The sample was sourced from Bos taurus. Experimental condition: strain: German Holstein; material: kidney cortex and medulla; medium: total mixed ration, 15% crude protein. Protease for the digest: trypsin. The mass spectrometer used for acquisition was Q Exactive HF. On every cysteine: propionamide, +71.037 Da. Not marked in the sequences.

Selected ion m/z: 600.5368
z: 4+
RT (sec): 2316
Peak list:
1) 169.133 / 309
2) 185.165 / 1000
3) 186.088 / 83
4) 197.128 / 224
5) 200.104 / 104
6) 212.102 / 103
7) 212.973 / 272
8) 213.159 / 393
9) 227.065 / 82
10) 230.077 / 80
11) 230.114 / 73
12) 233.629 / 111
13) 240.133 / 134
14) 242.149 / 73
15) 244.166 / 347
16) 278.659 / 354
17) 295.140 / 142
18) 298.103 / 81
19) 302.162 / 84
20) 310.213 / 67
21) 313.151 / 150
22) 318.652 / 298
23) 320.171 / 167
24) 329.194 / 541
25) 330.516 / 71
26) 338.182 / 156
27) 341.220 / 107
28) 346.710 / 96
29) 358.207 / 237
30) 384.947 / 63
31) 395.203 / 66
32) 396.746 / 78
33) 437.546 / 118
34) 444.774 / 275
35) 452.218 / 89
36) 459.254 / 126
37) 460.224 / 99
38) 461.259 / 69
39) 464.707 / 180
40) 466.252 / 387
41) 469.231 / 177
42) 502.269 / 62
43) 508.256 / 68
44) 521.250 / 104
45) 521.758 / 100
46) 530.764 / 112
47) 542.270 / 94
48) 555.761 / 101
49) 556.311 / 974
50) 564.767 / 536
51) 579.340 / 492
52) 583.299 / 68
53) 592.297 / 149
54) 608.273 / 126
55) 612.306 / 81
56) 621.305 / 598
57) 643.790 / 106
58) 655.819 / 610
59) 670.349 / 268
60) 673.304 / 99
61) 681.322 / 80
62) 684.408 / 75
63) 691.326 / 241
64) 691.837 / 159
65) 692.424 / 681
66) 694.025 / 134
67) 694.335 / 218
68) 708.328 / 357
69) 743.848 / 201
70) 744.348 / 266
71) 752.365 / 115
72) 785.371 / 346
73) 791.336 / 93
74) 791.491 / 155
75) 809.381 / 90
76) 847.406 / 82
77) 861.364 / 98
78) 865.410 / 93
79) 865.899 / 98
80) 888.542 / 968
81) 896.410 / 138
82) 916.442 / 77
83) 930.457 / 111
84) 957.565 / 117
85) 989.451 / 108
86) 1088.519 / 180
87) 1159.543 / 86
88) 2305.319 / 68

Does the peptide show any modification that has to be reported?
Nope.

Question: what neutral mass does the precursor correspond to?
That works out to 2398.118 Da: (m/z − 1.00728) × 4.

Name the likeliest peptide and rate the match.
ISHGFSMRPDLCAQDNPTNPK
Confidence in the match: very strong

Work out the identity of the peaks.
y2 = 244.17 | y3 = 358.21 | y4 = 459.25 | y5 = 556.31 | y5++ = 278.66 | y6 = 670.35 | y7 = 785.37 | b3 = 338.18 | b4 = 395.20 | b5 = 542.27 | b8 = 916.44 | b10++ = 564.77 | b11++ = 621.31 | b12++ = 708.33 | b13++ = 743.85 | y8-NH3 = 896.41 | b3-H2O = 320.17 | b10-H2O++ = 555.76 | b11-H2O++ = 612.31 | int. NPT-H2O = 295.14 | int. NPT = 313.15 | b13++ isotope = 744.35

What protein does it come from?
2-amino-3-carboxymuconate-6-semialdehyde decarboxylase (ACMSD, Q0II68), residues 236 to 256.